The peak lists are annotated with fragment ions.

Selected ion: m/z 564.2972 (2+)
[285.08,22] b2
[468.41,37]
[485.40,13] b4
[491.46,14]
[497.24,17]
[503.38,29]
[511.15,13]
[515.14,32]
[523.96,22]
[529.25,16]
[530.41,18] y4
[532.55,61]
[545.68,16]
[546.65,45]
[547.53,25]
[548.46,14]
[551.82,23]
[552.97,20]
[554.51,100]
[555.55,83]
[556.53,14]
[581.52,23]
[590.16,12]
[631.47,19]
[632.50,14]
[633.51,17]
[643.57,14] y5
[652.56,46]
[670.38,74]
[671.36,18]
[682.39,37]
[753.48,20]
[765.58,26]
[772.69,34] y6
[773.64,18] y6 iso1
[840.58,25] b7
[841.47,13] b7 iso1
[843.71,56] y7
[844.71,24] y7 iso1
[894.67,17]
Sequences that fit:
1. M[+15.9949]HAELLELR - very high, 99%
Mods: oxidation on M1 | Matched intensity: 21% | Bond coverage: 5 of 8 | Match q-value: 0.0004 | Observed mass: 1126.580 Da

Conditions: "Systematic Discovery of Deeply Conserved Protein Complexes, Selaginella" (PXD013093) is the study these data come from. This sample is of Selaginella moellendorffii origin. Sample conditions: run type: fraction series; material: green tissue; extract: native protein extract, size exclusion chromatography; fraction: SEC fraction 03. Proteins were proteolysed with trypsin. Acquisition was done on Orbitrap Fusion Lumos. Fragment tolerance: 0.5 m/z.